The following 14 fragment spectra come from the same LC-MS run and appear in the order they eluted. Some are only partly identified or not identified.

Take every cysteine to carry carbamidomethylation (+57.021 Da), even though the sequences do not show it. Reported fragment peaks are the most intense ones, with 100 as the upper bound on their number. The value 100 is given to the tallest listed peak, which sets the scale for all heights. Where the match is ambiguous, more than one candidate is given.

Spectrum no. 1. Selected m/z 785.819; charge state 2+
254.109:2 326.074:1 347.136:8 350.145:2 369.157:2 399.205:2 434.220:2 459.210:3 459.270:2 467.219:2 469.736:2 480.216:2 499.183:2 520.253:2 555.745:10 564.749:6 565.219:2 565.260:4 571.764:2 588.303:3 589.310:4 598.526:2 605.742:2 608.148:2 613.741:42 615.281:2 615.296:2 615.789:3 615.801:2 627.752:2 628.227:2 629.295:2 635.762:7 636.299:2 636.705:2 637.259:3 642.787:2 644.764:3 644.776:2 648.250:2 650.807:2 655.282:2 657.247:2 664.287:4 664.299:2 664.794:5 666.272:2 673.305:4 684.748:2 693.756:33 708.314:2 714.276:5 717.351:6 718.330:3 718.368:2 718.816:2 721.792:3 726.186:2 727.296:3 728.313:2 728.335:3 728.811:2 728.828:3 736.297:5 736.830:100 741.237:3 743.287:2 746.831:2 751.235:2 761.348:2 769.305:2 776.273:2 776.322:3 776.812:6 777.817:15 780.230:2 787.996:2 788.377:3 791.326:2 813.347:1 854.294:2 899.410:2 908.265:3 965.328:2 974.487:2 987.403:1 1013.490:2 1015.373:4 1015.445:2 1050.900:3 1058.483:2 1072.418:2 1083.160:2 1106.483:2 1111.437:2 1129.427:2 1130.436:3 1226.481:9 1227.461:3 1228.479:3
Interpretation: GADS(+79.97)GEEKEEGINR [0.99]
Modified residues: phosphorylation on S4
Species: Homo sapiens
Peak annotations: 459.270 = y4, 588.303 = y5, 717.351 = y6, 974.487 = y8, 664.287 = y11++, 721.792 = y12++, 726.186 = b7, 854.294 = b8, 571.764 = y10-H2O++, 615.296 = y11-H3PO4++, 655.282 = y11-H2O++, 708.314 = y13-H3PO4++, 499.183 = b6-H3PO4, 628.227 = b7-H3PO4, 965.328 = b9-H2O, 736.830 = parent-H3PO4++, 776.812 = parent-H2O++, 615.801 = y11-H3PO4++ M+1, 664.794 = y11++ M+1

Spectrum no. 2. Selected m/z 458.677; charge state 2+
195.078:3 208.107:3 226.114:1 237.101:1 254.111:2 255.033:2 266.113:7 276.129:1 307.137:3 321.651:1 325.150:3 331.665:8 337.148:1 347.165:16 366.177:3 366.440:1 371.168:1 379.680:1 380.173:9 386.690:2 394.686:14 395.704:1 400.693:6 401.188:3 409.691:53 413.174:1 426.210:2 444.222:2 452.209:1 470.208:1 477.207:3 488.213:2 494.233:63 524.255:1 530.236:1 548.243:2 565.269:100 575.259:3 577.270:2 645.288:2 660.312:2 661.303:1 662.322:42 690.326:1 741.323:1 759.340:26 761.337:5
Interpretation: SS(+79.97)PAFGDR [0.85]; alternatively S(+79.97)SPAFGDR [0.10]
Same sequence; the site is what is uncertain.
Modified residues: phosphorylation on S2
Species: Homo sapiens
Peak annotations for the leading candidate: 347.165 = y3, 494.233 = y4, 565.269 = y5, 662.322 = y6, 331.665 = y6++, 255.033 = b2, 477.207 = y4-NH3, 548.243 = y5-NH3, 366.177 = y7-H3PO4++, 254.111 = b3-H3PO4, 325.150 = b4-H3PO4, 409.691 = parent-H3PO4++, 488.213 = int PAFGD

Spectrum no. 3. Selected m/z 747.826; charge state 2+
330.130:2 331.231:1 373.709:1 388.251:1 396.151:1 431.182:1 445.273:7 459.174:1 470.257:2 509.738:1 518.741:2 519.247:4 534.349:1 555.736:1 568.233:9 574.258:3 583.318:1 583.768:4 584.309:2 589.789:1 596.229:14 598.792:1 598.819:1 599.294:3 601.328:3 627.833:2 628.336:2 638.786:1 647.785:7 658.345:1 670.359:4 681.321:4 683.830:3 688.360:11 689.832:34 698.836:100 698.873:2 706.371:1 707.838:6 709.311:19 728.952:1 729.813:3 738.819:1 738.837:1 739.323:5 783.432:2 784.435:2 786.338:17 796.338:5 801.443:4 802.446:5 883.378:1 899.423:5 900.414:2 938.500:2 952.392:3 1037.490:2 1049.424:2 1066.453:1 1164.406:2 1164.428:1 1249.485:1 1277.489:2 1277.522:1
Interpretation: AEEEHLSSS(+79.97)GGLAK [0.95]; alternatively AEEEHLSS(+79.97)SGGLAK [0.05]
Same sequence; the site is what is uncertain.
Modified residues: phosphorylation on S9
Species: Homo sapiens
Peak annotations for the leading candidate: 331.231 = y3, 388.251 = y4, 445.273 = y5, 786.338 = y8, 899.423 = y9, 518.741 = y10++, 647.785 = y12++, 330.130 = b3, 459.174 = b4, 596.229 = b5, 709.311 = b6, 796.338 = b7, 883.378 = b8, 1164.428 = b11, 1277.489 = b12, 601.328 = y7-H3PO4, 688.360 = y8-H3PO4, 801.443 = y9-H3PO4, 938.500 = y10-H3PO4, 509.738 = y10-H2O++, 574.258 = y11-H2O++, 1277.522 = y12-NH3, 598.792 = y12-H3PO4++, 638.786 = y12-H2O++, 952.392 = b9-H3PO4, 1066.453 = b11-H3PO4, 568.233 = a5, 681.321 = a6, 698.836 = parent-H3PO4++, 738.819 = parent-H2O++, 739.323 = parent-NH3++, 396.151 = int EEH

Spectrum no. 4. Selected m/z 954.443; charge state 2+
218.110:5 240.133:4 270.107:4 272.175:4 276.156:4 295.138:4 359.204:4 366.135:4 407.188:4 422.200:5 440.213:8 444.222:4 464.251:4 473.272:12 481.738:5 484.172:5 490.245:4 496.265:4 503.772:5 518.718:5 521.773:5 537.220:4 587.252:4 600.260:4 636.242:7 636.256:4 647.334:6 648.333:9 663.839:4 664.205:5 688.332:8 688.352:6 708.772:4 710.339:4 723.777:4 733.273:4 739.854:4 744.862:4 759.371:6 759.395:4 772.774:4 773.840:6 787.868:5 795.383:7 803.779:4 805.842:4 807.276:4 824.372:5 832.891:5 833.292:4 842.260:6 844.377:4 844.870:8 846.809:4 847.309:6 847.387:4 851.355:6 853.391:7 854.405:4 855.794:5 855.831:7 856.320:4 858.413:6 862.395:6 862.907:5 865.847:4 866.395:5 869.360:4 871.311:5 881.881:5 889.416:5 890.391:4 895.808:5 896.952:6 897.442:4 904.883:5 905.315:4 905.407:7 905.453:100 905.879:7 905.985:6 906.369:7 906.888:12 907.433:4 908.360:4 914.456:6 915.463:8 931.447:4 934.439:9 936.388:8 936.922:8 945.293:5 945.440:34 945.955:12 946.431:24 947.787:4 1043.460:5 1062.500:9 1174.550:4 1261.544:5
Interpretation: S(+79.97)PQRSPLQSAESSPTAGK [0.85]; alternatively SPQRS(+79.97)PLQSAESSPTAGK [0.05]
Same sequence; the site is what is uncertain.
Modified residues: phosphorylation on S1
Species: Homo sapiens
Peak annotations for the leading candidate: 473.272 = y5, 647.334 = y7, 934.439 = y10, 1062.500 = y11, 636.256 = b5, 1261.544 = b11, 295.138 = b3-H3PO4, 1043.460 = b9-H2O, 844.377 = b16-NH3++, 905.453 = parent-H3PO4++, 945.440 = parent-H2O++

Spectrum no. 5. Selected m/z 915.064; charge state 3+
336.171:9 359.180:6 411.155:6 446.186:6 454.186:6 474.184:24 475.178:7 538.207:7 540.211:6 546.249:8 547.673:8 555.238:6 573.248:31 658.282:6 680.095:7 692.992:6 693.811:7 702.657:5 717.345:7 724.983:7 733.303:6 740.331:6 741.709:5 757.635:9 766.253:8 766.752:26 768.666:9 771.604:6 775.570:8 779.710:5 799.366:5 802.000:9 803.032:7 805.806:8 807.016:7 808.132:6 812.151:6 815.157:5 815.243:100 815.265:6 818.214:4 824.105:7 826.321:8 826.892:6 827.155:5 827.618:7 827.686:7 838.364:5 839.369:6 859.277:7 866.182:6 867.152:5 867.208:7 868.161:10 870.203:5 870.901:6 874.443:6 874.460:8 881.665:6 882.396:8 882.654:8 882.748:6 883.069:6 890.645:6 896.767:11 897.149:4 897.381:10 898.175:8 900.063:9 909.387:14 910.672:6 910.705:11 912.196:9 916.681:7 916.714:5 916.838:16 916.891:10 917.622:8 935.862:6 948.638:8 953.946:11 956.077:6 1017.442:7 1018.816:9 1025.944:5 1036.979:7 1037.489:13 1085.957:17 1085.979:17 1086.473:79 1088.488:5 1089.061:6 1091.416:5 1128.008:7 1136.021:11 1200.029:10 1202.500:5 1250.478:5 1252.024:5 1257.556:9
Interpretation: TENEVPS(+79.97)PASSHHSSNQPASLTEEK [0.30]; alternatively TENEVPSPASSHHSS(+79.97)NQPASLTEEK [0.15]; alternatively TENEVPSPASSHHS(+79.97)SNQPASLTEEK [0.10]
Same sequence; the site is what is uncertain.
Peak annotations for the leading candidate: 874.460 = y8, 953.946 = y18++, 1085.979 = y20++, 1200.029 = y22++, 474.184 = b4, 573.248 = b5, 1036.979 = y20-H3PO4++, 555.238 = b5-H2O, 805.806 = b15-NH3++, 446.186 = a4, 882.396 = parent-H3PO4+++, 909.387 = parent-NH3+++, 1037.489 = y20-H3PO4++ M+1

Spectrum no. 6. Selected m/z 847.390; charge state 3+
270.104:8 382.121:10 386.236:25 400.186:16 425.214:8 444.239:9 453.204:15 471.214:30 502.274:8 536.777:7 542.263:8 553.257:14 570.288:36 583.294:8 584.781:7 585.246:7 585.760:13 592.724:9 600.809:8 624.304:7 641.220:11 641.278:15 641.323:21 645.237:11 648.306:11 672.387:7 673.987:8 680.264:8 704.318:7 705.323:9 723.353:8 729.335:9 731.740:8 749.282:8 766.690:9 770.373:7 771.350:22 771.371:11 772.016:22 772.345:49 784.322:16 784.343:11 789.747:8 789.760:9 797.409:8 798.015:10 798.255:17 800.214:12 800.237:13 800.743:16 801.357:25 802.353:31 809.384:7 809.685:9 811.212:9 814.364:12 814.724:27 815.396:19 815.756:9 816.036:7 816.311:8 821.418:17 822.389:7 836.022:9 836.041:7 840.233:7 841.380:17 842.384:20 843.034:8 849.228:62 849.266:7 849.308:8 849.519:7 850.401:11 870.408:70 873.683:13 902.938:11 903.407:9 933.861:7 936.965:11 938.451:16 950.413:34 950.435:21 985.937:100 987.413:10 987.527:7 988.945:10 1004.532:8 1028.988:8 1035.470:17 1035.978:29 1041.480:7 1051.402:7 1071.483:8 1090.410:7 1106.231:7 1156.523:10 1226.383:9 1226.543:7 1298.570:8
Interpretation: VEGNAVACPVSSAQS(+79.97)PPHSAGAPAAK [0.55]; alternatively VEGNAVACPVSSAQSPPHS(+79.97)AGAPAAK [0.35]
Same sequence; the site is what is uncertain.
Species: Homo sapiens
Peak annotations for the leading candidate: 386.236 = y4, 502.274 = y11++, 585.760 = y12++, 1298.570 = y13, 772.345 = y16++, 870.408 = y18++, 950.435 = y19++, 985.937 = y20++, 1035.470 = y21++, 1156.523 = y24++, 771.350 = y24+++, 814.364 = y25+++, 400.186 = b4, 471.214 = b5, 570.288 = b6, 641.323 = b7, 801.357 = b8, 536.777 = y12-H3PO4++, 600.809 = y13-H3PO4++, 641.278 = y13-NH3++, 723.353 = y16-H3PO4++, 821.418 = y18-H3PO4++, 936.965 = y20-H3PO4++, 453.204 = b5-H2O, 553.257 = b6-NH3, 624.304 = b7-NH3, 784.322 = b8-NH3, 1028.988 = b22-H3PO4++, 814.724 = parent-H3PO4+++, 841.380 = parent-H2O+++, 1035.978 = y21++ M+1

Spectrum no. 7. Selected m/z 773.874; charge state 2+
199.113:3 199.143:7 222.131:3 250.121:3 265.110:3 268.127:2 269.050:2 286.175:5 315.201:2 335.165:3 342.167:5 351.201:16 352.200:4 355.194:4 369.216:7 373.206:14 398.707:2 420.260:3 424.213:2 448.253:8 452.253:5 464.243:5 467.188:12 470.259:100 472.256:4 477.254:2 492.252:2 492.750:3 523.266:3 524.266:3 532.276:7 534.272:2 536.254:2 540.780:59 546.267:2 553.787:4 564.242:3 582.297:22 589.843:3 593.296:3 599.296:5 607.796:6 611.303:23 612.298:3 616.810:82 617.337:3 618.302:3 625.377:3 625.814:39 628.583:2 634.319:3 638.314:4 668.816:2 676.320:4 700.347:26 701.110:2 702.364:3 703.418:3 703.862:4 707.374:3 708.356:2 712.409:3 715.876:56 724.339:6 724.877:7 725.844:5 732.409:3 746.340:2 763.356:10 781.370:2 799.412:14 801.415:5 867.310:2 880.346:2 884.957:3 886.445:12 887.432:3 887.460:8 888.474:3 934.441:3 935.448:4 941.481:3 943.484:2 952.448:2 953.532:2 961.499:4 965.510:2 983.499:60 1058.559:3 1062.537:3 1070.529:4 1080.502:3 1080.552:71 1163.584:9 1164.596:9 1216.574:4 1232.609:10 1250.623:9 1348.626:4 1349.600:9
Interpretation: VVST(+79.97)PPSVTEPPEK [0.99]
Modified residues: phosphorylation on T4
Species: Homo sapiens
Peak annotations: 373.206 = y3, 470.259 = y4, 599.296 = y5, 700.347 = y6, 799.412 = y7, 886.445 = y8, 983.499 = y9, 492.252 = y9++, 1080.552 = y10, 540.780 = y10++, 724.339 = y13++, 199.143 = b2, 286.175 = b3, 467.188 = b4, 564.242 = b5, 355.194 = y3-H2O, 452.253 = y4-H2O, 1062.537 = y10-H2O, 1163.584 = y11-H3PO4, 582.297 = y11-H3PO4++, 1250.623 = y12-H3PO4, 625.814 = y12-H3PO4++, 369.216 = b4-H3PO4, 724.877 = parent-H3PO4++, 269.050 = int ST(+79.97), 611.303 = int PPSVTE, 1164.596 = y11-H3PO4 M+1

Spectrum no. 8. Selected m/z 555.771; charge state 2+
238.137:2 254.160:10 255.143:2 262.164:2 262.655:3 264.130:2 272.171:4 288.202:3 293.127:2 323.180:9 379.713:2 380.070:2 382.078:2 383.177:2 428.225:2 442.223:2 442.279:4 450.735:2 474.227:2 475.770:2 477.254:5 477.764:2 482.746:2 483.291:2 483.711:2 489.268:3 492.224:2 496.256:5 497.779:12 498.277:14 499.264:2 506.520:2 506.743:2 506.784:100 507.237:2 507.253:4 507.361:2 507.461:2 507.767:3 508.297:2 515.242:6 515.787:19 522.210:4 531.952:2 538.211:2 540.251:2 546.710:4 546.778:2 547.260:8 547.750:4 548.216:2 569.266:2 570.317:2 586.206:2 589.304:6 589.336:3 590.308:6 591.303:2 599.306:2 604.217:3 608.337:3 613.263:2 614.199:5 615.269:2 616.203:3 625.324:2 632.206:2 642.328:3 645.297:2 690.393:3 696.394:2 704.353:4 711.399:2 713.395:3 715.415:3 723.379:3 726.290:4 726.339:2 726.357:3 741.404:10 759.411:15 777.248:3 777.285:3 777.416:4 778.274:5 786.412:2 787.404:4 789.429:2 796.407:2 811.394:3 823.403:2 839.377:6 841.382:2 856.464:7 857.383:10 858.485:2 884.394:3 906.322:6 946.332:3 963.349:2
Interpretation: RPS(+79.97)TFGIPR [0.95]
Modified residues: phosphorylation on S3
Species: Homo sapiens
Peak annotations: 272.171 = y2, 442.279 = y4, 589.336 = y5, 690.393 = y6, 857.383 = y7, 254.160 = b2, 522.210 = b4, 726.290 = b6, 839.377 = b7, 255.143 = y2-NH3, 759.411 = y7-H3PO4, 856.464 = y8-H3PO4, 323.180 = b3-H3PO4, 741.404 = b7-H3PO4, 506.784 = parent-H3PO4++, 546.778 = parent-H2O++, 547.260 = parent-NH3++

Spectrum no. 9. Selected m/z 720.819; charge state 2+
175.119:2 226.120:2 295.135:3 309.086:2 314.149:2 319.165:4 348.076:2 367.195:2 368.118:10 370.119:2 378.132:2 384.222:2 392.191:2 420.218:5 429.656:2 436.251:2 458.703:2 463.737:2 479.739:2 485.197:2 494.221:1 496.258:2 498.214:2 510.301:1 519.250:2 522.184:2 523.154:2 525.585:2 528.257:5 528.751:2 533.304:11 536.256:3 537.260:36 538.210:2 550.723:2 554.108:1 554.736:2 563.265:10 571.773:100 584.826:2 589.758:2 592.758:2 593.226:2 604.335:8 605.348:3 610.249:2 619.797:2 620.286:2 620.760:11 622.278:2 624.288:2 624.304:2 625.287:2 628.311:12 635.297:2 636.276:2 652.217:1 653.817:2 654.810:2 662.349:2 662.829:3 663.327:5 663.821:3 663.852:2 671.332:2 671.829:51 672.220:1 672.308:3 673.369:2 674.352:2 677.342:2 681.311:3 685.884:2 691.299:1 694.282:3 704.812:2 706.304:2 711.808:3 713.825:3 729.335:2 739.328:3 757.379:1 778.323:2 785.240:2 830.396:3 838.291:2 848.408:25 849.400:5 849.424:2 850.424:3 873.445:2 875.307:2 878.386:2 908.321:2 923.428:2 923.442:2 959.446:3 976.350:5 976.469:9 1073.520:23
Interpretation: SLS(+79.97)PQEDALTGSR [0.99]
Modified residues: phosphorylation on S3
Species: Homo sapiens
Peak annotations: 175.119 = y1, 319.165 = y3, 420.218 = y4, 533.304 = y5, 604.335 = y6, 848.408 = y8, 976.469 = y9, 1073.520 = y10, 537.260 = y10++, 620.760 = y11++, 368.118 = b3, 593.226 = b5, 908.321 = b8, 830.396 = y8-H2O, 959.446 = y9-NH3, 479.739 = y9-H2O++, 528.257 = y10-H2O++, 528.751 = y10-NH3++, 571.773 = y11-H3PO4++, 628.311 = y12-H3PO4++, 367.195 = b4-H3PO4, 624.304 = b6-H3PO4, 739.328 = b7-H3PO4, 923.442 = b9-H3PO4, 671.829 = parent-H3PO4++, 711.808 = parent-H2O++

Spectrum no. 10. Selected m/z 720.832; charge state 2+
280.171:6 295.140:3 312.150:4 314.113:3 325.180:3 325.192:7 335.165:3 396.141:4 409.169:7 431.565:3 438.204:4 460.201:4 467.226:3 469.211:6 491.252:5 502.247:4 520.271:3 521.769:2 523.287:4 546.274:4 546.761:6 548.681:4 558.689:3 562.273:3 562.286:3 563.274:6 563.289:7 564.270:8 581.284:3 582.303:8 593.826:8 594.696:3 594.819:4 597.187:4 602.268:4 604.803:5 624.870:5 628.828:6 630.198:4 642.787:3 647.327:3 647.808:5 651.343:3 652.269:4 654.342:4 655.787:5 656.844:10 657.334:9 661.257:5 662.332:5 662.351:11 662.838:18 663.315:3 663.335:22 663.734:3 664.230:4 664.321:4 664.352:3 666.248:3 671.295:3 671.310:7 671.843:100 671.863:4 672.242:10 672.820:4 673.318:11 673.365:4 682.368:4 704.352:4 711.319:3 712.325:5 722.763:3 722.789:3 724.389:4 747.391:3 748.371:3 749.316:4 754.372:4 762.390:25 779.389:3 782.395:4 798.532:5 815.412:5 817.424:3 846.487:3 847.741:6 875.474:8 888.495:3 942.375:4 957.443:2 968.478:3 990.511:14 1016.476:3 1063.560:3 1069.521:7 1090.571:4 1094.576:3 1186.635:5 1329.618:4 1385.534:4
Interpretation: SS(+79.97)PVDLVTATDQK [0.65]; alternatively S(+79.97)SPVDLVTATDQK [0.30]
Same sequence; the site is what is uncertain.
Species: Homo sapiens
Peak annotations for the leading candidate: 491.252 = y4, 562.286 = y5, 663.335 = y6, 762.390 = y7, 875.474 = y8, 990.511 = y9, 1186.635 = y11, 593.826 = y11++, 581.284 = b6-H3PO4, 661.257 = b6-H2O, 671.843 = parent-H3PO4++, 712.325 = parent-NH3++

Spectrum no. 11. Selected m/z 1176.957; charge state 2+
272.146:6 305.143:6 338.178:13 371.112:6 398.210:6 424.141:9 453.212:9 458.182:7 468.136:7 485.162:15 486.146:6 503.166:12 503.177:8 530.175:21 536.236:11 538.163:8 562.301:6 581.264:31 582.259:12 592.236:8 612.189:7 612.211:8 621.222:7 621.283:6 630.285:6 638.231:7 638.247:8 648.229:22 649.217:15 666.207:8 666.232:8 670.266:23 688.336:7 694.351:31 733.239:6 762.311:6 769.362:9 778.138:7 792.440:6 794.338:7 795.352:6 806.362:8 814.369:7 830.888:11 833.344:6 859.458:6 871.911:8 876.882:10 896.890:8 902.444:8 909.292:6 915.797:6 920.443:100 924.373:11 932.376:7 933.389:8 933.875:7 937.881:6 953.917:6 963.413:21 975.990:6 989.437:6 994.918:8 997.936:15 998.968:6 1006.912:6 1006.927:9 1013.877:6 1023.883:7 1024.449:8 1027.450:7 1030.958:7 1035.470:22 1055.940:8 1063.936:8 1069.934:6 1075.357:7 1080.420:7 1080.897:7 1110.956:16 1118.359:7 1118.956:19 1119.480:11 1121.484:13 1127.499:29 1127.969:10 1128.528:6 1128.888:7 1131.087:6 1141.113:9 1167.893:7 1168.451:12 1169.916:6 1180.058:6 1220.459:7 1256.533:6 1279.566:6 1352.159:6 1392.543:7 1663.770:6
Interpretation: ENSGDYIS(+79.97)ENEDPELQDYR [0.99]
Modified residues: phosphorylation on S8
Species: Homo sapiens
Peak annotations: 338.178 = y2, 453.212 = y3, 581.264 = y4, 694.351 = y5, 920.443 = y7, 1035.470 = y8, 503.177 = b5, 666.232 = b6, 1075.357 = b9, 806.362 = y6-NH3, 902.444 = y7-H2O, 795.352 = y13-H3PO4++, 876.882 = y14-H3PO4++, 485.162 = b5-H2O, 486.146 = b5-NH3, 648.229 = b6-H2O, 649.217 = b6-NH3, 1220.459 = b11-H3PO4, 1127.969 = parent-H3PO4++, 1168.451 = parent-NH3++

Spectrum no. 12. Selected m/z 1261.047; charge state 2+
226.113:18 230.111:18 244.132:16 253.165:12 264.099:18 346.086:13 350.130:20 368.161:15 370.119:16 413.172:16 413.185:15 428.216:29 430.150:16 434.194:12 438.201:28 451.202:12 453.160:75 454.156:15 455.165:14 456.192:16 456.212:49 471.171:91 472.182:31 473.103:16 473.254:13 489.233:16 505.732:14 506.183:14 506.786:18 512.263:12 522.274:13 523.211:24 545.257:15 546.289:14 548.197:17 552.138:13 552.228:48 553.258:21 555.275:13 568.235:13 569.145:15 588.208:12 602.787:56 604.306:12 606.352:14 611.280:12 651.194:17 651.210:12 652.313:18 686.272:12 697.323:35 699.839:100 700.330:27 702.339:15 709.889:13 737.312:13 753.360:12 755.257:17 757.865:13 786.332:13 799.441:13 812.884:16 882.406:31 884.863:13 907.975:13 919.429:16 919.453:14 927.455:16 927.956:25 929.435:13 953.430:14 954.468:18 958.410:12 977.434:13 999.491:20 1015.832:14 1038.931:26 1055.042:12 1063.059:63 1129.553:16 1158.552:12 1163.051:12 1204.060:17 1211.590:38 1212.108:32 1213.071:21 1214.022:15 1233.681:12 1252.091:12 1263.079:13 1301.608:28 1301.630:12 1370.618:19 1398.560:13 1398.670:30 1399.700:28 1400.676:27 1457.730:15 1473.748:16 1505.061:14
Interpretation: (+42.01)-S(+79.97)EETVPEAASPPPPQGQPYFDR [0.80]; alternatively (+42.01)-SEET(+79.97)VPEAASPPPPQGQPYFDR [0.05]
Same sequence; the site is what is uncertain.
Species: Homo sapiens
Peak annotations for the leading candidate: 697.323 = y5, 882.406 = y7, 1301.630 = y11, 1398.670 = y12, 699.839 = y12++, 569.145 = b4, 370.119 = b3-H3PO4, 471.171 = b4-H3PO4

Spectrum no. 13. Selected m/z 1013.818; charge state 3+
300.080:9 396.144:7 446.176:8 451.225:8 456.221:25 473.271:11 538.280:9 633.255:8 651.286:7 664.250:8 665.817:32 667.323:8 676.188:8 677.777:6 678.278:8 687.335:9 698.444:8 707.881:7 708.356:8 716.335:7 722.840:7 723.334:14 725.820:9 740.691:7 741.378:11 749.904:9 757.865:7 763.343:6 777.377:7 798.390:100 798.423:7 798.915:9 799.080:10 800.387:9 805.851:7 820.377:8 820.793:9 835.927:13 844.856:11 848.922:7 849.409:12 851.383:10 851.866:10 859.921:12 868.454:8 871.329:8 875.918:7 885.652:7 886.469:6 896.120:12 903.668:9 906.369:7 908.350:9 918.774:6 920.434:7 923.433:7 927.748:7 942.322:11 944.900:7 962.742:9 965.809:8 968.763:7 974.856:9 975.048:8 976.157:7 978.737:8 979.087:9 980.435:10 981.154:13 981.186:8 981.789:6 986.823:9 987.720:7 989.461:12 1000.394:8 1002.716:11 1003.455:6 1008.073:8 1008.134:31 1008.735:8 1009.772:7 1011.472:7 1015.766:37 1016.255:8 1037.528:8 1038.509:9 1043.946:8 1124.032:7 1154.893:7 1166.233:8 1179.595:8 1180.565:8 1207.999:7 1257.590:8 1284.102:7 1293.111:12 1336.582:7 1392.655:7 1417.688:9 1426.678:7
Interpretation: GQAAQPEPSTGFTATPPAPDS(+79.97)PQEPLVLR [0.60]
Peak annotations: 665.817 = y11++, 798.390 = y14++, 848.922 = y15++, 1179.595 = y22++, 456.221 = b5, 875.918 = y16-NH3++, 1284.102 = y24-NH3++, 1426.678 = b15-H2O, 981.154 = parent-H3PO4+++, 1008.134 = parent-NH3+++

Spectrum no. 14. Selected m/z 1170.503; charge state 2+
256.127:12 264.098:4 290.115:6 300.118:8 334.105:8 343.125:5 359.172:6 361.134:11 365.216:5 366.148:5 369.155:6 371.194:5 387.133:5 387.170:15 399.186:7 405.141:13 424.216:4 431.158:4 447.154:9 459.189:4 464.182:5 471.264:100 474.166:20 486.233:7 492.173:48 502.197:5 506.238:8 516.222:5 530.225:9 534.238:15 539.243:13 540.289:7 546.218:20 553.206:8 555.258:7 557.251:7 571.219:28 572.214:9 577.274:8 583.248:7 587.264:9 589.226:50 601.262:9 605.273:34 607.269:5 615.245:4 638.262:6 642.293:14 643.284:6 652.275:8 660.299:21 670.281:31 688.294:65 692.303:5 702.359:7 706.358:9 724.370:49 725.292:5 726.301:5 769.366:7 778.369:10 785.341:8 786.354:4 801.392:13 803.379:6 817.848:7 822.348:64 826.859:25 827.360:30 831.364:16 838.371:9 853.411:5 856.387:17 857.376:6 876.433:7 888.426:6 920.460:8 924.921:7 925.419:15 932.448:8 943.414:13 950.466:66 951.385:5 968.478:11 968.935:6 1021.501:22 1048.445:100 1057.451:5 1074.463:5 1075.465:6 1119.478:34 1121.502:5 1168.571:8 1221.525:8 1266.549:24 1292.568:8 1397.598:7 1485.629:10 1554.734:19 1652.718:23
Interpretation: SAMDSPVPASMFAPEPSS(+79.97)PGAAR [0.98]
Modified residues: phosphorylation on S18
Species: Homo sapiens
Peak annotations: 471.264 = y5, 638.262 = y6, 725.292 = y7, 822.348 = y8, 951.385 = y9, 1048.445 = y10, 1119.478 = y11, 1266.549 = y12, 1397.598 = y13, 1652.718 = y16, 826.859 = y16++, 924.921 = y18++, 290.115 = b3, 405.141 = b4, 492.173 = b5, 589.226 = b6, 688.294 = b7, 785.341 = b8, 856.387 = b9, 943.414 = b10, 1074.463 = b11, 1221.525 = b12, 1292.568 = b13, 540.289 = y6-H3PO4, 724.370 = y8-H3PO4, 853.411 = y9-H3PO4, 950.466 = y10-H3PO4, 1021.501 = y11-H3PO4, 1168.571 = y12-H3PO4, 1554.734 = y16-H3PO4, 817.848 = y16-H2O++, 387.133 = b4-H2O, 474.166 = b5-H2O, 571.219 = b6-H2O, 670.281 = b7-H2O, 838.371 = b9-H2O, 925.419 = b10-H2O, 464.182 = a5, 660.299 = a7, 1121.502 = parent-H3PO4++, 256.127 = int PAS, 300.118 = int DSP, 334.105 = int MDS, 365.216 = int PVPA, 366.148 = int SMF, 387.170 = int PASM, 399.186 = int DSPV, 431.158 = int MDSP, 534.238 = int PASMF, 605.273 = int PASMFA, 827.360 = y16++ M+1, 1075.465 = b11 M+1

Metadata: Sample species: Homo sapiens. Proteogenomic study of adenocarcinoma of the esophagogastric junction (AEG), profiling the proteome and phosphoproteome of tumor tissues and paired normal adjacent tissues from 103 untreated patients. Tumor versus normal differences and proteomic subtypes of tumors were examined. Tissue ground in liquid nitrogen, Triton X-100 lysis, TCA precipitation, trypsin digestion; IMAC phosphopeptide enrichment for phosphoproteome; nanoElute nanoLC on 25 cm C18 column, timsTOF Pro in PASEF mode. Proteins were proteolysed with trypsin.